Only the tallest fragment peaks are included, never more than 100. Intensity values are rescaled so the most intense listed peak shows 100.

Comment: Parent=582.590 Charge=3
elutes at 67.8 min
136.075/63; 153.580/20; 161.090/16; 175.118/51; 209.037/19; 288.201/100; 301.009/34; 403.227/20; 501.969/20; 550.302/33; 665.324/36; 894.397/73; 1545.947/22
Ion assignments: [(136.08, "immonium Y"), (161.09, "a2"), (175.12, "y1"), (288.20, "y2"), (403.23, "y3"), (550.30, "y4"), (665.32, "y5"), (894.40, "y8")]
Possible peptides: {"STNGDTYLGGDDFDLR": "90%"}
Formula: C73H108N20O30
Monoisotopic mass: 1744.7540 Da
Bond coverage: 6 of 15
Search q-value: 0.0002
Source protein: Chaperone protein DnaK (dnaK, A0A0K2GDF1)
Location: 215-230
Measured neutral mass: 1744.748 Da

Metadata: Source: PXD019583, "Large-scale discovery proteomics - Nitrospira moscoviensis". Source species: Nitrospira moscoviensis. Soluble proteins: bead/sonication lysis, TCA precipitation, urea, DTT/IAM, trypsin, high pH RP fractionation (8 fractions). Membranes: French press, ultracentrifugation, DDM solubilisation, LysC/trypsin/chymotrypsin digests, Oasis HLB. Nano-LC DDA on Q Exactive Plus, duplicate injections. Sample details: run type: fraction series; strain: M-1; genome: NZ_CP011801.1; material: cells; medium: NOB mineral salts medium with nitrite; setting: membrane bioreactor, steady state; extract: soluble protein fraction, high pH reversed-phase fractionated; fraction: high pH fraction 2. Proteins were proteolysed with trypsin.